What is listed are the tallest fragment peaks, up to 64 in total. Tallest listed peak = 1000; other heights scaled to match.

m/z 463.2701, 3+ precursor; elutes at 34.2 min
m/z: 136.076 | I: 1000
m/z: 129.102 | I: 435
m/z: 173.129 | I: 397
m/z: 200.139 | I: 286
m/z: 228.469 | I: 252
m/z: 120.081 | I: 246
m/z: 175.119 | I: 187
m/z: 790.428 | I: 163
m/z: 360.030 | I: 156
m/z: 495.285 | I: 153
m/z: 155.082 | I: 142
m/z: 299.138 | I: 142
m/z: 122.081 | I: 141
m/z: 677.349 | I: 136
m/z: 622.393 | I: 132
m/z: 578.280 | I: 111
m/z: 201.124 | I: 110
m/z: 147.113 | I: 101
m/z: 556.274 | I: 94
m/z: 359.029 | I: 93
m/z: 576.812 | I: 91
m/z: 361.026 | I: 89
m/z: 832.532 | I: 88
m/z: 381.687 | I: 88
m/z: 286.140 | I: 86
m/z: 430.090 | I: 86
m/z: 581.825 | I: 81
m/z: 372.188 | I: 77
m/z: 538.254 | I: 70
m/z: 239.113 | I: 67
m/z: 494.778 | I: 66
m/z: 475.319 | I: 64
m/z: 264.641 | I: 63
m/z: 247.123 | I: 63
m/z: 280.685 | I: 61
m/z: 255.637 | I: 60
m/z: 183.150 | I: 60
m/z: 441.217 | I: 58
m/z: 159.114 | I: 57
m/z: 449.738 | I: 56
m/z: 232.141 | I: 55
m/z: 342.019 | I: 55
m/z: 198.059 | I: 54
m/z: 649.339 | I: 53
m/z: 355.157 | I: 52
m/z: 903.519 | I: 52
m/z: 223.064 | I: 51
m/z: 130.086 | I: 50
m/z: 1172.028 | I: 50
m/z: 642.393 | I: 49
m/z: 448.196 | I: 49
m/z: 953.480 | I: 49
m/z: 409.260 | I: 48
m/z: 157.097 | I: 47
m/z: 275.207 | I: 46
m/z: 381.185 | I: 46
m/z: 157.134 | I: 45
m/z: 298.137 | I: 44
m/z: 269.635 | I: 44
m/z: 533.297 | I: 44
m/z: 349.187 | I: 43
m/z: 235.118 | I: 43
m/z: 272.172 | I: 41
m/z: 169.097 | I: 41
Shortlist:
1) KENPSPLFSIKK, probability 99%
Modifications: none
Elemental formula: C64H106N16O18
Calculated monoisotopic mass: 1386.7871 Da
Bonds covered: 6 of 11
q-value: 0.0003
Measured neutral mass: 1386.788 Da
Order taken from the database: K1-N3, P4-S5, P6-L7, S9-I10
Marked peaks: {"147.113": "y1+", "275.207": "y2+", "475.319": "y4+", "622.393": "y5+", "832.532": "y7+", "372.188": "b3+", "556.274": "b5+", "129.102": "y1-H2O+", "130.086": "y1-NH3+", "355.157": "b3-NH3+", "538.254": "b5-H2O+", "269.635": "b5-H2O++", "120.081": "F immonium"}
Apparently also in the isolation window: TVEGVLIVHEHR, 3+, precursor 463.59. Ions: y1+ 175.119, b2+ 201.124, y4+ 578.280, y5+ 677.349, y6+ 790.428, y7+ 903.519

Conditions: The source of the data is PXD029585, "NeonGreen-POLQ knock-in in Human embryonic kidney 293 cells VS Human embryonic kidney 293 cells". Source species: Homo sapiens. Sample details: strain: HEK-293T; material: nuclear extract; extract: mNeonGreen-Trap immunoprecipitation. The digestion used trypsin. Data were collected with HCD fragmentation on Orbitrap Exploris 480.